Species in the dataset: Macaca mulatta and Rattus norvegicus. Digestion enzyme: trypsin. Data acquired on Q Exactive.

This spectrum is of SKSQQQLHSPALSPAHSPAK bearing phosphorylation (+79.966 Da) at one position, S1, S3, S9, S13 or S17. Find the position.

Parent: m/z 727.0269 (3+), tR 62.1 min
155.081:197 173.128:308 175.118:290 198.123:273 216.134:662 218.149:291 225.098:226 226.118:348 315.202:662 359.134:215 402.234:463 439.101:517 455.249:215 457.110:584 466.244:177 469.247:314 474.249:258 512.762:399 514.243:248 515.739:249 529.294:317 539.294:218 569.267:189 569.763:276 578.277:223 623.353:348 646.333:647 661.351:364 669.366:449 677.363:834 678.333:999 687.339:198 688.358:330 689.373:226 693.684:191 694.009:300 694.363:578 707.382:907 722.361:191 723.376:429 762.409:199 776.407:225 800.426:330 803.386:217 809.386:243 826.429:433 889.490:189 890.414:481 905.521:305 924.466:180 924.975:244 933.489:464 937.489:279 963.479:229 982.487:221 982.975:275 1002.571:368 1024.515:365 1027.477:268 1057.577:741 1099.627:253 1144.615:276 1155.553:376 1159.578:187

The modification is located at S13, i.e. SKSQQQLHSPALS[+79.9663]PAHSPAK. What is seen for b9²⁺ at 512.762, b9 at 1024.515 and y11 at 1155.553 fits S13 and does not fit S9. Ion(s) y4 at 402.234, y5 at 539.294 and y7 at 707.382: match for S13, no match for S17. b9²⁺ at 512.762, b9 at 1024.515 and y11 at 1155.553 can be explained by S13 but not by S3.

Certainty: 0.99
Peak labels: 198.123 (b2-H2O); 216.134 (b2); 218.149 (y2); 225.098 (internal HS); 315.202 (y3); 402.234 (y4); 466.244 (internal QLHS); 469.247 (b8²⁺); 512.762 (b9²⁺); 529.294 (y11-H3PO4²⁺); 539.294 (y5); 569.763 (y11-NH3²⁺); 578.277 (y11²⁺); 687.339 (b6); 689.373 (y7-H2O); 694.363 (prec-H3PO4³⁺); 707.382 (y7); 776.407 (y8-H3PO4); 800.426 (b7); 889.490 (y9-H3PO4); 933.489 (y18-H3PO4²⁺); 937.489 (b8); 1024.515 (b9); 1057.577 (y11-H3PO4); 1144.615 (y12-H3PO4); 1155.553 (y11)